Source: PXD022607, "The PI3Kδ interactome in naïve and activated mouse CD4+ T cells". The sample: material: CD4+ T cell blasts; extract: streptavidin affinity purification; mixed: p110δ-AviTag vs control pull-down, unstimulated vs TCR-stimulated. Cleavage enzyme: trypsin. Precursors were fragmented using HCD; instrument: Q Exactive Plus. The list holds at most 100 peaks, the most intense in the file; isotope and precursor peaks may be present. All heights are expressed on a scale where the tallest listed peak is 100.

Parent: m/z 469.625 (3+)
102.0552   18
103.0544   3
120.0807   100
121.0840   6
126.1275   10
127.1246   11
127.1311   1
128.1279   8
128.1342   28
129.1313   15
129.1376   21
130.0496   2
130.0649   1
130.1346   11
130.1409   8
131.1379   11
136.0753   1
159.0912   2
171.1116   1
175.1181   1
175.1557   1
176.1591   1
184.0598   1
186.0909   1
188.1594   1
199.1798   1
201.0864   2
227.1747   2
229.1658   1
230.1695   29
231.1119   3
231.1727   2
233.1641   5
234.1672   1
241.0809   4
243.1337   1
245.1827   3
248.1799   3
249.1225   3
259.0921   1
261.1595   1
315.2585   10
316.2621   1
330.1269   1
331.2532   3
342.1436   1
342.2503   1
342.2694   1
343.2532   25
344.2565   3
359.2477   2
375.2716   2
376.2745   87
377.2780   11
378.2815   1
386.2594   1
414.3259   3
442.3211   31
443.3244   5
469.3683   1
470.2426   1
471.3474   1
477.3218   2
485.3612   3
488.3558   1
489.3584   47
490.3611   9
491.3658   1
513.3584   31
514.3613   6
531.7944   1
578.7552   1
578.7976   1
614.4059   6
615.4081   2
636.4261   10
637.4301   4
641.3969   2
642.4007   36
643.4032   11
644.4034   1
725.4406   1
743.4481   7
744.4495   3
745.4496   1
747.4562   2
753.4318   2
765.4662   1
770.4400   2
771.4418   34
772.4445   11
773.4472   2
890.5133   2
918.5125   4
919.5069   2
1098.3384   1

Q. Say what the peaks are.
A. [(376.27, "y1"), (489.36, "y2"), (245.18, "y2 2+"), (636.43, "y3"), (765.47, "y4"), (343.25, "b1"), (442.32, "b2"), (513.36, "b3"), (642.40, "b4"), (771.44, "b5"), (918.51, "b6"), (359.25, "y1-NH3"), (471.35, "y2-H2O"), (747.46, "y4-H2O"), (753.43, "b5-H2O"), (315.26, "a1"), (414.33, "a2"), (485.36, "a3"), (614.41, "a4"), (743.45, "a5"), (890.51, "a6"), (171.11, "int(VA)"), (201.09, "int(AE)"), (233.16, "int(FL-CO)"), (241.08, "int(EE-H2O)"), (259.09, "int(EE)"), (261.16, "int(FL)"), (330.13, "int(AEE)"), (102.06, "E immonium"), (120.08, "F immonium"), (230.17, "tag ion"), (126.13, "tag reporter"), (127.12, "tag reporter"), (127.13, "tag reporter"), (128.13, "tag reporter"), (128.13, "tag reporter"), (129.13, "tag reporter"), (129.14, "tag reporter"), (130.13, "tag reporter"), (130.14, "tag reporter"), (131.14, "tag reporter"), (121.08, "F immonium isotope"), (231.17, "tag ion isotope"), (234.17, "int(FL-CO) isotope"), (316.26, "a1 isotope"), (344.26, "b1 isotope"), (377.28, "y1 isotope"), (378.28, "y1 2nd isotope"), (443.32, "b2 isotope"), (490.36, "y2 isotope"), (491.37, "y2 2nd isotope"), (514.36, "b3 isotope"), (615.41, "a4 isotope"), (637.43, "y3 isotope"), (643.40, "b4 isotope"), (644.40, "b4 2nd isotope"), (744.45, "a5 isotope"), (745.45, "a5 2nd isotope"), (772.44, "b5 isotope"), (773.45, "b5 2nd isotope")]

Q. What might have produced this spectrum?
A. (tmt)-IVAEEFLK(tmt) (confidence 99%)